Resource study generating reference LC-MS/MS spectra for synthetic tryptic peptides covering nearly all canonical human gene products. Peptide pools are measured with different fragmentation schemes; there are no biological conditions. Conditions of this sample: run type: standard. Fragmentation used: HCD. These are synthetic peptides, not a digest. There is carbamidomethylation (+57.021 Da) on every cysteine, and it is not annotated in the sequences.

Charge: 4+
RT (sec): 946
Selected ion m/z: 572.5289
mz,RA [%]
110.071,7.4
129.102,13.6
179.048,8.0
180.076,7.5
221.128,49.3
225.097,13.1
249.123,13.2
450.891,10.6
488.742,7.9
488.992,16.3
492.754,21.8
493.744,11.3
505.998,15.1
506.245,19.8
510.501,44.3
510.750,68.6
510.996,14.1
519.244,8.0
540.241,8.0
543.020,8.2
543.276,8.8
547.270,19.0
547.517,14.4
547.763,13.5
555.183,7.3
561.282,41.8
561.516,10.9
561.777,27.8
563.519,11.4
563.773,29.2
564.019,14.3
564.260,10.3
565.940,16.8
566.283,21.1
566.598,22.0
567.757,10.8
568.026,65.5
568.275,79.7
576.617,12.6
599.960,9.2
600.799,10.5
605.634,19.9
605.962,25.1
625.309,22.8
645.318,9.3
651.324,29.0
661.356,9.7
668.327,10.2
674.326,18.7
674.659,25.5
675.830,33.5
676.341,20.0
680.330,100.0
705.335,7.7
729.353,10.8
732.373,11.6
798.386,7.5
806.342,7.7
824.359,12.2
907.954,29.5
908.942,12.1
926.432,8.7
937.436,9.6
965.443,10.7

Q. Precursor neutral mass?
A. Computed: 2286.086 Da. Method: (m/z − 1.00728) × 4.

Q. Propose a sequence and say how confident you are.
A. TFSHSTYLTQHQRTHTGER
Estimated confidence: 0.99

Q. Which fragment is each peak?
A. imm. H at 110.07 | a2 at 221.13 | int. SH at 225.10 | b2 at 249.12 | y11³⁺ at 450.89 | y16⁴⁺ at 488.74 | y16⁴⁺ iso1 at 488.99 | y8²⁺ at 492.75 | y17⁴⁺ at 510.50 | b9-H2O²⁺ at 510.75 | y18⁴⁺ at 547.27 | y18⁴⁺ iso1 at 547.52 | y18⁴⁺ iso2 at 547.76 | y9²⁺ at 561.28 | precursor-H2O⁴⁺ at 568.03 | precursor-NH3⁴⁺ at 568.28 | y14³⁺ at 576.62 | y15³⁺ at 605.63 | y10²⁺ at 625.31 | y16³⁺ at 651.32 | y11²⁺ at 675.83 | y17³⁺ at 680.33 | y18³⁺ at 729.35 | y12²⁺ at 732.37 | b7-H2O at 806.34 | b7 at 824.36 | y15²⁺ at 907.95 | b8 at 937.44